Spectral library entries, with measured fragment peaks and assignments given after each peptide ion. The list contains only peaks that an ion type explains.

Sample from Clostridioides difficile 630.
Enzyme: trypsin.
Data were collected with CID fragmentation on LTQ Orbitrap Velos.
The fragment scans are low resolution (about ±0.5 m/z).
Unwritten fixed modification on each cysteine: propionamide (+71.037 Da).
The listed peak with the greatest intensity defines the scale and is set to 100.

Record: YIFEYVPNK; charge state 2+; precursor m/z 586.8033
249.20	21	a2+
277.19	17	b2+
358.27	17	y3+
448.75	9	y7++
457.37	13	y4+
577.92	30	parent-H2O++
620.46	13	y5+
716.46	9	b5+
749.54	14	y6+
787.56	8	a6+
815.49	22	b6+
896.51	100	y7+
Confidence: very high, 99%

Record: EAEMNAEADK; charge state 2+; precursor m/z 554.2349
262.14	16	y2+
312.15	29	b3-H2O+
333.21	36	y3+
443.21	26	b4-H2O+
462.29	45	y4+
533.32	65	y5+
534.35	7	y5+ 13C
545.40	100	parent-H2O++
628.31	44	b6-H2O+
630.39	11	y6-NH3+
647.38	94	y6+
648.37	9	y6+ 13C
757.28	26	b7-H2O+
761.42	9	y7-NH3+
778.42	48	y7+
828.38	15	b8-H2O+
907.45	19	y8+
943.41	14	b9-H2O+
Confidence: very high, 99%

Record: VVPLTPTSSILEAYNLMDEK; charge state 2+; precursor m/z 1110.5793
510.45	2	b5+
749.46	2	y6+
856.04	3	y15++
906.72	3	y16++
912.50	2	y7+
913.45	1	y7+ 13C
983.57	4	y8+
984.61	1	y8+ 13C
995.70	1	b10+
1002.80	12	y18-H2O++
1011.82	100	y18++
1225.65	4	y10+
1226.59	3	y10+ 13C
1237.76	2	b12+
1238.85	1	b12+ 13C
1308.79	1	b13+
1471.88	2	b14+
1710.94	15	y15+
1711.95	11	y15+ 13C
Confidence: very high, 99%